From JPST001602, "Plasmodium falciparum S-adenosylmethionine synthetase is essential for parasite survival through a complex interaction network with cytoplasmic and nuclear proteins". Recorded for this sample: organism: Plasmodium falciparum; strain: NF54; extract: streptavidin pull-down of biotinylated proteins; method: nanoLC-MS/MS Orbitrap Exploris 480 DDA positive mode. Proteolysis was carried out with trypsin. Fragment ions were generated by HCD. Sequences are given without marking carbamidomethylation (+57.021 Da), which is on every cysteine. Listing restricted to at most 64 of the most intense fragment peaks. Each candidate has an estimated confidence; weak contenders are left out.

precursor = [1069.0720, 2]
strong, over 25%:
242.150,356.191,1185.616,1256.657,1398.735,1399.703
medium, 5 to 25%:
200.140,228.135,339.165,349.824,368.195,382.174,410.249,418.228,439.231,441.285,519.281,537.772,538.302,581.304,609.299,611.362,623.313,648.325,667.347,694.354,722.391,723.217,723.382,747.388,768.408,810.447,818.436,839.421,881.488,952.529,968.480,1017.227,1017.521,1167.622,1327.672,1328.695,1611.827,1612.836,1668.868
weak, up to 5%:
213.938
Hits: {"LQNIGGGVAAAPAGAAAVETAEAK": "almost certain, 99%"}
Modified residues: none; Elemental formula: C91H153N27O32; Monoisotopic mass: 2136.1175 Da; Stretches of unproven order: L1-Q2, G6-V8, P12-A13, G14-A16, A21-K24
Assigned peaks: y_2-H2O (200.140); int NI (228.135); b_2 (242.150); b_3-NH3 (339.165); b_3 (356.191); int PAGAA (368.195); y_4 (418.228); int PAGAAA (439.231); y_5 (519.281); b_7-NH3 (623.313); y_6 (648.325); b_8-NH3 (722.391); y_7 (747.388); b_9 (810.447); y_8 (818.436); b_10 (881.488); b_11 (952.529); y_11 (1017.521); y_13-H2O (1167.622); y_13 (1185.616); y_14 (1256.657); y_15 (1327.672); y_16 (1398.735); y_19 (1611.827); y_19 M+1 (1612.836); y_20 (1668.868)